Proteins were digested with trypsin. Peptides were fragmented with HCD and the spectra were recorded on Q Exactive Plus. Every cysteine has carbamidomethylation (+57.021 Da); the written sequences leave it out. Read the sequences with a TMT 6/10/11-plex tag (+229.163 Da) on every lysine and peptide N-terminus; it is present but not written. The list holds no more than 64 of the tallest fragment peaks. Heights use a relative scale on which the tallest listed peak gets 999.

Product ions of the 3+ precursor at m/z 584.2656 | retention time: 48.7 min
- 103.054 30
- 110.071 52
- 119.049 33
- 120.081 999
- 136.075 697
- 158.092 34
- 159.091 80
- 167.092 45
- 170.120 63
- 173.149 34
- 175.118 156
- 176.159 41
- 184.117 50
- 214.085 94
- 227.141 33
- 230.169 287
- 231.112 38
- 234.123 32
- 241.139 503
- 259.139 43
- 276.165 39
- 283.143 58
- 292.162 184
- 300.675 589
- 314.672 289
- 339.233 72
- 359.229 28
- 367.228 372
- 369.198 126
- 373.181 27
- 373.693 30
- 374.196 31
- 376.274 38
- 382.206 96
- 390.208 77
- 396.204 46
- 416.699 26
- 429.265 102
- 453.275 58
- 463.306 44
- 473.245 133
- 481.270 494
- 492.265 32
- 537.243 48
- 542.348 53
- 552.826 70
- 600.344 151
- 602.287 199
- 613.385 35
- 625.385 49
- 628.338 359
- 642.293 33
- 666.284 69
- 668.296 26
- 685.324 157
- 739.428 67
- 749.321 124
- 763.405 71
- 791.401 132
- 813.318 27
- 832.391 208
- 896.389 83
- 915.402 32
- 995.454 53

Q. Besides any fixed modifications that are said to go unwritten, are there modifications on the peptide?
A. Yep: oxidation on M6 and oxidation on M8.

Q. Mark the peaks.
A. 175.118: y1 | 276.165: y2 | 390.208: y3 | 537.243: y4 | 666.284: y5 | 813.318: y6 | 367.228: b1 | 184.117: b1++ | 481.270: b2 | 241.139: b2++ | 628.338: b3 | 314.672: b3++ | 791.401: b4 | 396.204: b4++ | 158.092: y1-NH3 | 259.139: y2-NH3 | 373.181: y3-NH3 | 473.245: y4-CH4SO | 602.287: y5-CH4SO | 749.321: y6-CH4SO | 896.389: y7-CH4SO | 339.233: a1 | 453.275: a2 | 600.344: a3 | 763.405: a4 | 110.071: imm. H | 120.081: imm. F | 136.075: imm. Y | 230.169: whole tag

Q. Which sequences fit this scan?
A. HNFYFM[Oxidation]EM[Oxidation]NTR (confidence 0.99)

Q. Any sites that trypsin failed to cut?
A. The peptide contains none.